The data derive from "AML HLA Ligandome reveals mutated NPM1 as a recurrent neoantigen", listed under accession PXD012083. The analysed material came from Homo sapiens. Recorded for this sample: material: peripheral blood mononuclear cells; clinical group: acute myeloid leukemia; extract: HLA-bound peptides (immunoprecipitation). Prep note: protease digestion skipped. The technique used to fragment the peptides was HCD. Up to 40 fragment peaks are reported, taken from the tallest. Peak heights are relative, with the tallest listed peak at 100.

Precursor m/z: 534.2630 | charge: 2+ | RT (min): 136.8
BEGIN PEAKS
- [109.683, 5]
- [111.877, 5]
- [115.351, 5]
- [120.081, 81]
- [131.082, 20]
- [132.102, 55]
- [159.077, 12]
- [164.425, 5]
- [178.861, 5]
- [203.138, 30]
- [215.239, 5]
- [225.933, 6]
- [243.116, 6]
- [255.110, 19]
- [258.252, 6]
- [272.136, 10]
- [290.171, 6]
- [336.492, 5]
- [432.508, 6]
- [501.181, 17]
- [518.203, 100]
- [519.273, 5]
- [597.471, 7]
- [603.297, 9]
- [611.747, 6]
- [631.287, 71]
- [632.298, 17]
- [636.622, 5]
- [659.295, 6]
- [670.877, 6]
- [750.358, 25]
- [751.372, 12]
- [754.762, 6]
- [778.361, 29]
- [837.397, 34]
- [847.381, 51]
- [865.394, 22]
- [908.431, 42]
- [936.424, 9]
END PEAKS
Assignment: DRMDLFSAL, 99%
Mods: none
Precursor error: -0.3 ppm
Matched intensity: 82%
Backbone bonds with an ion: 6 of 8
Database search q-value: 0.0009
Order taken from the database: D1-R2, M3-D4
Fragment ions:
BEGIN PEAKS
- [109.683, 5] [?]
- [111.877, 5] [?]
- [115.351, 5] [?]
- [120.081, 81] [imm(F)]
- [131.082, 20] [internal SA-CO]
- [132.102, 55] [y(1)]
- [159.077, 12] [internal SA]
- [164.425, 5] [?]
- [178.861, 5] [?]
- [203.138, 30] [y(2)]
- [215.239, 5] [?]
- [225.933, 6] [?]
- [243.116, 6] [?]
- [255.110, 19] [b(2)-NH3]
- [258.252, 6] [?]
- [272.136, 10] [b(2)]
- [290.171, 6] [y(3)]
- [336.492, 5] [?]
- [432.508, 6] [?]
- [501.181, 17] [b(4)-NH3]
- [518.203, 100] [b(4)]
- [519.273, 5] [?]
- [597.471, 7] [?]
- [603.297, 9] [?]
- [611.747, 6] [?]
- [631.287, 71] [b(5)]
- [632.298, 17] [?]
- [636.622, 5] [?]
- [659.295, 6] [?]
- [670.877, 6] [?]
- [750.358, 25] [a(6)]
- [751.372, 12] [?]
- [754.762, 6] [?]
- [778.361, 29] [b(6)]
- [837.397, 34] [a(7)]
- [847.381, 51] [b(7)-H2O]
- [865.394, 22] [b(7)]
- [908.431, 42] [a(8)]
- [936.424, 9] [b(8)]
END PEAKS